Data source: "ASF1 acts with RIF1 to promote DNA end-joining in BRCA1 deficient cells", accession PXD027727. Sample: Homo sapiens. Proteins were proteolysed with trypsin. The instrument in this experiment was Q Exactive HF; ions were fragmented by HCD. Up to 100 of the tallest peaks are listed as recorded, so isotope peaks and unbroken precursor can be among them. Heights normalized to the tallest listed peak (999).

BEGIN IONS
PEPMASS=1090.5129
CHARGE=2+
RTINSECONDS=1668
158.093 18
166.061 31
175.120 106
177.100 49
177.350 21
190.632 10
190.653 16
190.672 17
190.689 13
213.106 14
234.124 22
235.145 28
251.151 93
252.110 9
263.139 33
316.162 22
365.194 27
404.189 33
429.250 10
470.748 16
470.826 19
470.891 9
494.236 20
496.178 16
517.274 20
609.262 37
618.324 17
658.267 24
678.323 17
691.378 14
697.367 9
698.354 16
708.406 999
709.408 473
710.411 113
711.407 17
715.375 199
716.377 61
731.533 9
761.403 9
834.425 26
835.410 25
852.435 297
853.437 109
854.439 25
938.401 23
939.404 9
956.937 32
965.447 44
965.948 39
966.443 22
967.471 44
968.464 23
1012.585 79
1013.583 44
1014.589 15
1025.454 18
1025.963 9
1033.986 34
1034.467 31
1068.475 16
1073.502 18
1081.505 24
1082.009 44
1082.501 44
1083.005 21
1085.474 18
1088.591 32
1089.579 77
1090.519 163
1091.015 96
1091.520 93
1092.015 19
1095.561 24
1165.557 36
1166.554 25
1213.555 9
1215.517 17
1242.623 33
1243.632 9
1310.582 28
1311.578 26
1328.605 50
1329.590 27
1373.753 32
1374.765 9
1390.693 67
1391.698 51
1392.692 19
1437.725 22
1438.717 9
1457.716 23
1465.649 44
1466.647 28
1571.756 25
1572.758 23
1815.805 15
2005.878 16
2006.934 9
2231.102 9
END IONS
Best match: IHNEDNSQFKDHPTLNDR
How sure: almost certain
PTMs: none
Error: +3.2 ppm
Bonds covered: 14 of 17
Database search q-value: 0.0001
Measured neutral mass: 2179.011 Da
Order not fixed by the main ion series: I1-H2, S7-Q8, N16-D17
Matched peaks: 158.093 -> y1-NH3, 175.120 -> y1, 251.151 -> b2, 252.110 -> internal HN, 365.194 -> b3, 404.189 -> y3, 494.236 -> b4, 496.178 -> internal HNED, 517.274 -> y4, 609.262 -> b5, 618.324 -> y5, 697.367 -> y6-H2O, 698.354 -> y6-NH3, 715.375 -> y6, 716.377 -> y6 iso1, 834.425 -> y7-H2O, 835.410 -> y7-NH3, 852.435 -> y7, 853.437 -> y7 iso1, 854.439 -> y7 iso2, 938.401 -> b8, 939.404 -> b8 iso1, 956.937 -> y16-NH3(2+), 965.447 -> y16(2+), 965.948 -> y16(2+) iso1, 966.443 -> y16(2+) iso2, 967.471 -> y8, 1025.454 -> y17-NH3(2+), 1025.963 -> y17-NH3(2+) iso1, 1081.505 -> precursor-H2O(2+), 1082.009 -> precursor-NH3(2+), 1082.501 -> precursor-NH3(2+) iso1, 1083.005 -> precursor-NH3(2+) iso2, 1085.474 -> b9, 1090.519 -> precursor(2+), 1091.015 -> precursor(2+) iso1, 1091.520 -> precursor(2+) iso2, 1092.015 -> precursor(2+) iso3, 1095.561 -> y9, 1213.555 -> b10, 1242.623 -> y10, 1243.632 -> y10 iso1, 1310.582 -> b11-H2O, 1311.578 -> b11-H2O iso1, 1328.605 -> b11, 1457.716 -> y12, 1465.649 -> b12, 1466.647 -> b12 iso1, 1571.756 -> y13, 1572.758 -> y13 iso1, 1815.805 -> y15, 2005.878 -> b17